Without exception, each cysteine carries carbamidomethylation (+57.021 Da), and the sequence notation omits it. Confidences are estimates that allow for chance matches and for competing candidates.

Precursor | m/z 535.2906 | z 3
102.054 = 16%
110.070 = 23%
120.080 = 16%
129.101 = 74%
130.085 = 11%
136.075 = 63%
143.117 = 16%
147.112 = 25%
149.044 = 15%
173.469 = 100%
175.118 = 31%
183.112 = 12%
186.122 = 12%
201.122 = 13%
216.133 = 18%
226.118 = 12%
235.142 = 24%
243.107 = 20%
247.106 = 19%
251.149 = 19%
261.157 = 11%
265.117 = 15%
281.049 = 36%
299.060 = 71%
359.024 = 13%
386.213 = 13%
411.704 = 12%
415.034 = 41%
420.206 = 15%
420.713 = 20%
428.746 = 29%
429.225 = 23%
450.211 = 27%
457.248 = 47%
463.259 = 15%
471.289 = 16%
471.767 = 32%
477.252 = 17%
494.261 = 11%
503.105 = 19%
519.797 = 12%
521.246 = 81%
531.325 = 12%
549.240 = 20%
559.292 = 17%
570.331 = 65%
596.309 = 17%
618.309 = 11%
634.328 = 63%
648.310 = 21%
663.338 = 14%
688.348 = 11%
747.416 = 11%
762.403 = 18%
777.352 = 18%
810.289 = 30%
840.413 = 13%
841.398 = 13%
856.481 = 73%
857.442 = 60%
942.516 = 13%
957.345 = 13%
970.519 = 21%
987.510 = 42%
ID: KREELSNILAQM[+15.9949]R 90%
Formula: C66H118N22O22S
Calculated mass: 1602.8512 Da
Precursor error: -0.7 ppm
Share of listed intensity explained: 30%
Bonds covered: 5 of 12
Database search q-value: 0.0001
Protein: 60S ribosomal protein L36 (ROHU_007020, A0A498P165)
Protein positions: 86-98
Organism: Labeo rohita
Stretches of unproven order: K1-N7, Q11-M12
Fragment ions: 175.118 is y1, 450.211 is y3, 521.246 is y4, 634.328 is y5, 747.416 is y6, 857.442 is b7, 429.225 is b7++, 970.519 is b8, 386.213 is y3-CH4SO, 457.248 is y4-CH4SO, 570.331 is y5-CH4SO, 840.413 is b7-NH3, 420.713 is b7-NH3++, 477.252 is b8-NH3++, 102.054 is imm E

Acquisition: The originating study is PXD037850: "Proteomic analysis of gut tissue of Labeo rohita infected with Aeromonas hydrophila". Sample origin: Labeo rohita. Sample conditions: material: intestine tissue; treatment: vehicle (PBS injection); time: 48 hours post infection. The digest was prepared with trypsin. The measurements used Orbitrap Fusion as the mass spectrometer and HCD for fragmentation.